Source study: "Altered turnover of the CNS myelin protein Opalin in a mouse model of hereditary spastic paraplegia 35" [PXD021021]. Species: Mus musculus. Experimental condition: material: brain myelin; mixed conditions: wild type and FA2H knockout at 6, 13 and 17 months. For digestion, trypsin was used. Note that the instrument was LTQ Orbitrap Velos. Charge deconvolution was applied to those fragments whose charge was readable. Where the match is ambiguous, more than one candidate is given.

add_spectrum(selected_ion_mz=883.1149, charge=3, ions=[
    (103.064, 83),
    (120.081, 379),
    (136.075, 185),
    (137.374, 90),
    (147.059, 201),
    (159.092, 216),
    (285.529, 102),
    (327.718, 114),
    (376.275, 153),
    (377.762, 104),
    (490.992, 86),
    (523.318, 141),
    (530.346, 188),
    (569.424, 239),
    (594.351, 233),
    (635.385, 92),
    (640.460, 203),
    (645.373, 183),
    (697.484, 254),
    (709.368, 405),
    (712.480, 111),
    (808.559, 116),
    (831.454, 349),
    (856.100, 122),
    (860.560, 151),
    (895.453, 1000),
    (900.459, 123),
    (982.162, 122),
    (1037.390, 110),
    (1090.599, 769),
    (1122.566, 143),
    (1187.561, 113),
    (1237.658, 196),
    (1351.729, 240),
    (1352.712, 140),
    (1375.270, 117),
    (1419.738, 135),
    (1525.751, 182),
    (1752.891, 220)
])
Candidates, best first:
* (+229.16)-LLLAGYDDFNC(+71.04)NIWDAM(+15.99)K(+229.16) (99%)
Modified residues: a TMT 6/10/11-plex tag on the N-terminus, propionamide on C11, oxidation on M17 and a TMT 6/10/11-plex tag on K18
Elemental formula: C114[13C]8H185N25[15N]2O34S2
Calculated monoisotopic mass: 2646.3228 Da
Share of listed intensity explained: 70%
Bonds covered: 13 of 17
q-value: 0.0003
Source protein: Guanine nucleotide-binding protein G(I)/G(S)/G(T) subunit beta-2 (Gnb2, P62880)
Residues: 284-301
Organism: Mus musculus
Stretches of unproven order: L1-L3, N12-I13
Assigned peaks: 120.081 [Imm-F], 136.075 [Imm-Y], 159.092 [Imm-W], 376.275 [y1], 523.318 [y2], 569.424 [b3], 594.351 [y3], 640.460 [b4], 697.484 [b5], 709.368 [y4], 831.454 [y5-CH4SO], 860.560 [b6], 895.453 [y5], 1090.599 [b8], 1122.566 [y7], 1237.658 [b9], 1351.729 [b10], 1525.751 [b11], 1752.891 [b13]